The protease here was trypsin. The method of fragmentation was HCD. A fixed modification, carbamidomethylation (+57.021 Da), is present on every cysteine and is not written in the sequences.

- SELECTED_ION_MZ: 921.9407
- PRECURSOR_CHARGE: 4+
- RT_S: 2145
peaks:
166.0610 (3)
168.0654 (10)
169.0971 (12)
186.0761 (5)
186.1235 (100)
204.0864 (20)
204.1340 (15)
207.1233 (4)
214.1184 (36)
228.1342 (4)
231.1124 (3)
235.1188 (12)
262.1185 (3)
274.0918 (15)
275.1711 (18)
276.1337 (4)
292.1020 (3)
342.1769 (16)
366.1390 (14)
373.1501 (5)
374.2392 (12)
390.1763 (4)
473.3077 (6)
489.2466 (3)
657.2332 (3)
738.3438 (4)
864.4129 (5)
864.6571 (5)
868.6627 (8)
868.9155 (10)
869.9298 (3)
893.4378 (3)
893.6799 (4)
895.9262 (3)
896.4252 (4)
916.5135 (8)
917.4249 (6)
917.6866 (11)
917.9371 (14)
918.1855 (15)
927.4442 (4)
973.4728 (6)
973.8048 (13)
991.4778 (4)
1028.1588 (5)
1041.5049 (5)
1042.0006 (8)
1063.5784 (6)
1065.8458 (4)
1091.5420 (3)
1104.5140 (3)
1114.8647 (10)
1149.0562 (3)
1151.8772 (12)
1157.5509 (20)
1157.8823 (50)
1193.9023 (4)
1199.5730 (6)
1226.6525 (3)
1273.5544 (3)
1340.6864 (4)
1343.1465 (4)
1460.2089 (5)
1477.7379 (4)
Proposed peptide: NVQFNYPHTSVTDVTQN[+0.9840]NFHNYFGGSEIVVAGK
ID confidence: more likely than not, 80%
Other candidates: NVQFNYPHTSVTDVTQNN[+0.9840]FHNYFGGSEIVVAGK (less likely, 15%)
Observed mass: 3683.734 Da
Peaks accounted for (best match):
* 186.1235 = a2
* 204.1340 = y2
* 207.1233 = internal PH-CO
* 214.1184 = b2
* 228.1342 = internal VQ
* 235.1188 = internal PH
* 262.1185 = internal FN
* 275.1711 = y3
* 276.1337 = internal QF
* 342.1769 = b3
* 374.2392 = y4
* 390.1763 = internal QFN
* 473.3077 = y5
* 489.2466 = b4
* 868.6627 = y31++++
* 868.9155 = y31++++ isotope
* 869.9298 = y16++
* 916.5135 = y10
* 917.4249 = p-H2O++++
* 917.6866 = p-NH3++++
* 917.9371 = p-NH3++++ isotope
* 918.1855 = p-NH3++++ 2nd isotope
* 927.4442 = y17++
* 973.8048 = y27+++
* 991.4778 = y18++
* 1028.1588 = y28+++
* 1042.0006 = y19++
* 1063.5784 = y11
* 1091.5420 = y20++
* 1104.5140 = b19++
* 1149.0562 = y21++
* 1157.8823 = y31+++
* 1199.5730 = y22++
* 1226.6525 = y12
* 1340.6864 = y13
* 1343.1465 = y25++
* 1460.2089 = y27++
* 1477.7379 = y14